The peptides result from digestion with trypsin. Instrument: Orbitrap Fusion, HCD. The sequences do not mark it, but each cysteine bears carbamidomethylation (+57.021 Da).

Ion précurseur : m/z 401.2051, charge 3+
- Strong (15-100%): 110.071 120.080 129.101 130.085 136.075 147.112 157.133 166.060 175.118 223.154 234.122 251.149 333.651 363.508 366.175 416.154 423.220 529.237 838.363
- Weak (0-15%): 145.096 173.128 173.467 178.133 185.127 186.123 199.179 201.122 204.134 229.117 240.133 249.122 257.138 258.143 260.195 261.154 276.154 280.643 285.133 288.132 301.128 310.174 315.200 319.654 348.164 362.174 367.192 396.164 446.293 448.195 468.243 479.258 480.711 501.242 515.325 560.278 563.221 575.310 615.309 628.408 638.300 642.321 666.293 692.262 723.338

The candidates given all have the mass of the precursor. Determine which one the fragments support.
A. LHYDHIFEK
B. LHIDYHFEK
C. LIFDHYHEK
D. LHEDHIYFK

It is B, LHIDYHFEK. Matching b and y ions: 7 for A, 12 for B, 2 for C and 2 for D.

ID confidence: 99%
Peak assignments: 110.071: imm H, 251.149: b2, 129.101: y1-H2O, 147.112: y1, 223.154: a2, 120.080: imm F, 130.085: y1-NH3, 136.075: imm Y, 423.220: y3, 366.175: int HID, 838.363: y6, 529.237: int HIDY, 363.508: y8+++, 416.154: int DYH, 301.128: int YH, 560.278: y4, 258.143: y2-H2O, 362.174: y5++, 285.133: int HF, 280.643: y4++, 479.258: b4, 276.154: y2, 448.195: int YHF, 723.338: y5, 201.122: int ID-CO, 563.221: int DYHF, 240.133: b4++, 257.138: int HF-CO, 642.321: b5, 229.117: int ID